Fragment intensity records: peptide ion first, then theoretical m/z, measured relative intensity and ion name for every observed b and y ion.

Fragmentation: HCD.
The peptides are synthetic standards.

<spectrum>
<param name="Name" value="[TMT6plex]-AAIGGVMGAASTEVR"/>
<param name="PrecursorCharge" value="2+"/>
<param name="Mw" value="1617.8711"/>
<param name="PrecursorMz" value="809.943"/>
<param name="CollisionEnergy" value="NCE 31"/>
<MZ>175.119 274.187 301.207 372.244 485.328 542.350 591.310 599.371 662.347 698.440 790.405 829.480 886.502 921.446 957.539 1020.514 1028.576 1077.536 1134.557 1247.641 1318.678 1345.698</MZ>
<rel>41 90 73 100 76 28 6 26 9 55 28 19 12 32 12 8 16 17 57 30 20 8</rel>
<label>"y1" "y2" "b1" "b2" "b3" "b4" "y5" "b5" "y6" "b6" "y8" "b7" "b8" "y9" "b9" "y10" "b10" "y11" "y12" "y13" "y14" "b13"</label>
</spectrum>

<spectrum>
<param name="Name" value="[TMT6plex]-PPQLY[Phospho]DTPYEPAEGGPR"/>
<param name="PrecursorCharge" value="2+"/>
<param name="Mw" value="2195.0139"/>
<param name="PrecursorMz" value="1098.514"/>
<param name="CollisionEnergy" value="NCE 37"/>
<MZ>175.119 272.172 327.223 329.193 386.215 515.257 552.334 665.418 683.347 812.390 908.448 1023.475 1072.506 1124.523 1173.553 1288.580 1384.639 1513.681 1531.610 1644.694 1869.806</MZ>
<rel>17 15 7 9 59 9 34 20 100 7 10 44 37 15 72 10 8 15 6 5 8</rel>
<label>"y1" "y2" "b1" "y3" "y4" "y5" "b3" "b4" "y7" "y8" "b5" "b6" "y10" "b7" "y11" "y12" "b9" "b10" "y13" "y14" "y16"</label>
</spectrum>

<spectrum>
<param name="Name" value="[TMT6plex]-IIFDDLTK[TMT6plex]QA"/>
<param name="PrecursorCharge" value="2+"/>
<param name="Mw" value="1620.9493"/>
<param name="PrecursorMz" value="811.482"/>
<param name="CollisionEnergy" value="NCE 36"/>
<MZ>343.254 456.338 575.371 603.407 676.419 702.929 718.434 766.958 789.503 833.461 904.530 946.545 1019.557 1047.592 1166.625 1279.710</MZ>
<rel>100 48 16 11 14 18 28 17 28 33 17 7 10 6 19 15</rel>
<label>"b1" "b2" "y3" "b3" "y4" "b8^2" "b4" "b9^2" "y5" "b5" "y6" "b6" "y7" "b7" "y8" "y9"</label>
</spectrum>

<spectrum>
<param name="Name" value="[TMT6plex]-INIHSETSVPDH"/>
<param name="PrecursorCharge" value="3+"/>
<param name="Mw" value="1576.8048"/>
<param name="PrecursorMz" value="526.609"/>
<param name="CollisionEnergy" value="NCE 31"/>
<MZ>156.077 271.104 354.224 368.156 397.740 457.297 462.261 467.225 504.723 512.785 554.257 556.301 570.381 605.835 655.305 707.440 711.875 784.347 871.379</MZ>
<rel>100 12 27 62 25 16 19 4 4 14 5 16 52 6 9 7 9 7 14</rel>
<label>"y1" "y2" "b4^2" "y3" "b5^2" "b2" "b6^2" "y4" "y9^2" "b7^2" "y5" "b8^2" "b3" "b9^2" "y6" "b4" "b11^2" "y7" "y8"</label>
</spectrum>

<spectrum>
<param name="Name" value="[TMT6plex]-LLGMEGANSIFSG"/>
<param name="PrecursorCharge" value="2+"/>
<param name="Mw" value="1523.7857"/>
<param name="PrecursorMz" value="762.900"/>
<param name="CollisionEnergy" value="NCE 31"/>
<MZ>163.071 310.140 644.400 773.443 830.464 901.501 1015.544 1102.576 1215.661</MZ>
<rel>26 60 42 68 60 100 34 97 53</rel>
<label>"y2" "y3" "b4" "b5" "b6" "b7" "b8" "b9" "b10"</label>
</spectrum>

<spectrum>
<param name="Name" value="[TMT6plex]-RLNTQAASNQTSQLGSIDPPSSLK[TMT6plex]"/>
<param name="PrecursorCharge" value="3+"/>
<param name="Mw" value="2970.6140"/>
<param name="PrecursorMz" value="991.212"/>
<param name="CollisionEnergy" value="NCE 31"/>
<MZ>376.276 380.742 429.268 657.360 663.424 707.884 751.400 760.477 815.429 857.529 871.971 900.482 943.998 972.556 1000.540 1058.053 1229.694</MZ>
<rel>10 3 37 3 3 7 3 13 23 100 20 13 20 17 10 90 10</rel>
<label>"y1" "y5^2" "y6^2" "b10^2" "y4" "b11^2" "b12^2" "y5" "b13^2" "y6" "b14^2" "b15^2" "b16^2" "y7" "b17^2" "b18^2" "y10"</label>
</spectrum>

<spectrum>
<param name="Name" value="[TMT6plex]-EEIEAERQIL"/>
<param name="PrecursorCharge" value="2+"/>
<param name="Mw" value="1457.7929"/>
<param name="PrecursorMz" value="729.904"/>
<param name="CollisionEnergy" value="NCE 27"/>
<MZ>359.213 488.255 529.346 543.785 601.339 607.814 664.356 729.425 801.419 930.462 971.552 1100.595</MZ>
<rel>5 7 6 13 4 9 24 100 3 6 4 3</rel>
<label>"b1" "b2" "y4" "b7^2" "b3" "b8^2" "b9^2" "y6" "b5" "b6" "y8" "y9"</label>
</spectrum>

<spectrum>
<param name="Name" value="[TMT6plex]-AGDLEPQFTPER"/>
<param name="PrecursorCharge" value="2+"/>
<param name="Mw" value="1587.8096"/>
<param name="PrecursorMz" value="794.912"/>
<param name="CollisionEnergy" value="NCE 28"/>
<MZ>175.119 301.207 304.162 358.229 401.214 473.256 502.262 586.340 649.330 715.382 777.389 874.442 940.494 1003.484 1087.562 1116.568 1188.610 1288.617 1414.705</MZ>
<rel>29 18 3 3 12 100 7 14 4 92 4 72 8 7 6 44 18 7 6</rel>
<label>"y1" "b1" "y2" "b2" "y3" "b3" "y4" "b4" "y5" "b5" "y6" "y7" "b7" "y8" "b8" "y9" "b9" "y11" "b11"</label>
</spectrum>

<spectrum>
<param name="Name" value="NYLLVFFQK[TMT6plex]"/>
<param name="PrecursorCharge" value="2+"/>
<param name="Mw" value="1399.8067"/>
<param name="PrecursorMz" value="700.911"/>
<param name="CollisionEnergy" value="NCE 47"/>
<MZ>278.114 376.276 391.198 504.334 651.403 798.471 897.540 1010.624</MZ>
<rel>76 63 100 36 29 21 6 2</rel>
<label>"b2" "y1" "b3" "y2" "y3" "y4" "y5" "y6"</label>
</spectrum>

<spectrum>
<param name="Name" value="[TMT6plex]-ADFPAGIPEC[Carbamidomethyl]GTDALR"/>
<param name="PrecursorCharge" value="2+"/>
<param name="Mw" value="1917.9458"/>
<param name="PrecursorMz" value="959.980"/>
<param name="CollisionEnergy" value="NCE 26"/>
<MZ>175.119 301.207 359.240 416.234 563.303 731.393 788.414 792.367 901.498 1018.462 1127.593 1188.568 1356.658 1503.726 1560.720 1618.753 1744.841</MZ>
<rel>9 7 47 100 54 8 9 17 81 76 6 18 64 72 34 6 7</rel>
<label>"y1" "b1" "y3" "b2" "b3" "b5" "b6" "y7" "b7" "y9" "b9" "y11" "y13" "y14" "b13" "y15" "b15"</label>
</spectrum>

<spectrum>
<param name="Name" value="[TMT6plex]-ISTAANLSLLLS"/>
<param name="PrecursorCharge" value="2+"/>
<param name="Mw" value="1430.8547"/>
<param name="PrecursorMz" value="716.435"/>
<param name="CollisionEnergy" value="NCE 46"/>
<MZ>219.134 343.254 430.286 531.334 532.334 602.371 645.418 673.408 759.461 787.451 900.535 901.535 987.567</MZ>
<rel>2 18 11 32 4 85 8 76 11 100 11 2 11</rel>
<label>"y2" "b1" "b2" "b3" "y5" "b4" "y6" "b5" "y7" "b6" "b7" "y9" "b8"</label>
</spectrum>

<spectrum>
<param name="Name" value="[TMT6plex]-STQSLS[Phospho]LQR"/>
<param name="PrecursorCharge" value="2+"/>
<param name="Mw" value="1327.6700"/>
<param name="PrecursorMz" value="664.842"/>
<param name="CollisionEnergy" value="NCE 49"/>
<MZ>175.119 303.178 317.202 416.262 418.250 546.308 633.341 746.425</MZ>
<rel>100 11 28 8 25 44 33 6</rel>
<label>"y1" "y2" "b1" "y3" "b2" "b3" "b4" "b5"</label>
</spectrum>

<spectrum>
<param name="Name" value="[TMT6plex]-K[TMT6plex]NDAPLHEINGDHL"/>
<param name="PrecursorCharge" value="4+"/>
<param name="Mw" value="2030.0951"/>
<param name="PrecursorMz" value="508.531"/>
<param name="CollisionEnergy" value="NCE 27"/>
<MZ>132.102 269.161 294.218 384.188 408.753 412.248 441.209 444.271 455.263 467.723 492.798 492.957 530.972 549.340 549.979 555.252 572.791 588.321 608.309 617.869 634.007 668.336 682.390 797.379 881.978 934.438</MZ>
<rel>10 10 2 1 29 35 3 22 57 12 15 12 5 100 2 14 1 51 5 11 13 22 5 17 3 3</rel>
<label>"y1" "y2" "b1^2" "y3" "b3^2" "b7^3" "y4" "b4^2" "b8^3" "y8^2" "b5^2" "b9^3" "b10^3" "b6^2" "b11^3" "y5" "y10^2" "b12^3" "y11^2" "b7^2" "b13^3" "y6" "b8^2" "y7" "b12^2" "y8"</label>
</spectrum>

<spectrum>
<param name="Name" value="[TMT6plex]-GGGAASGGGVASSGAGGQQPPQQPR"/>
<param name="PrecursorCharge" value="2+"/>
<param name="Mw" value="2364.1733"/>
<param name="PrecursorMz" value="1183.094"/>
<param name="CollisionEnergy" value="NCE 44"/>
<MZ>175.119 272.172 287.192 344.213 400.230 401.235 472.272 528.289 543.309 625.342 630.341 687.362 722.394 744.384 801.405 850.453 900.474 971.511 978.512 1035.533 1058.543 1092.554 1145.575 1163.592 1202.596 1220.613 1273.633 1307.645 1330.655 1387.676 1394.677 1465.714 1515.735 1564.783 1621.804 1643.793 1678.826 1735.847 1822.879 1893.916</MZ>
<rel>19 39 24 21 14 56 93 5 57 23 35 23 100 30 80 10 46 30 4 5 13 11 8 6 7 13 6 10 4 5 9 10 4 2 3 2 2 6 3 2</rel>
<label>"y1" "y2" "b1" "b2" "y3" "b3" "b4" "y4" "b5" "y5" "b6" "b7" "y6" "b8" "b9" "y7" "b10" "b11" "y8" "y9" "b12" "y10" "b13" "y11" "b14" "y12" "b15" "y13" "b16" "b17" "y14" "y15" "b18" "y16" "y17" "b19" "y18" "y19" "y20" "y21"</label>
</spectrum>